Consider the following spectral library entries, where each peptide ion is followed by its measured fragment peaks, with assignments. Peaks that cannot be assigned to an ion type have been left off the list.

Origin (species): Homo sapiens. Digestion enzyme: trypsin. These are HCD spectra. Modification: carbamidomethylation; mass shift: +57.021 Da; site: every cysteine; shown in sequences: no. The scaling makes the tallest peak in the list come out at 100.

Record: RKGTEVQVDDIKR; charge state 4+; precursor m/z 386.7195
112.087 10 immonium R-NH3
158.093 7 y_1-NH3
175.119 78 y_1
200.139 10 y_3-NH3^2
208.653 29 y_3^2
228.134 18 int VQ
231.096 7 int TE
285.204 8 b_2
286.187 11 y_2-NH3
303.214 100 y_2
416.298 39 y_3
425.262 11 b_4-H2O
428.732 9 y_7-NH3^2
443.274 7 b_4
531.327 35 y_4
556.273 23 b_10-NH3^2
628.345 7 y_5-H2O
646.353 55 y_5
671.384 20 b_6
745.421 27 y_6
799.446 14 b_7
856.457 6 y_7-NH3
ID confidence: firm, 99%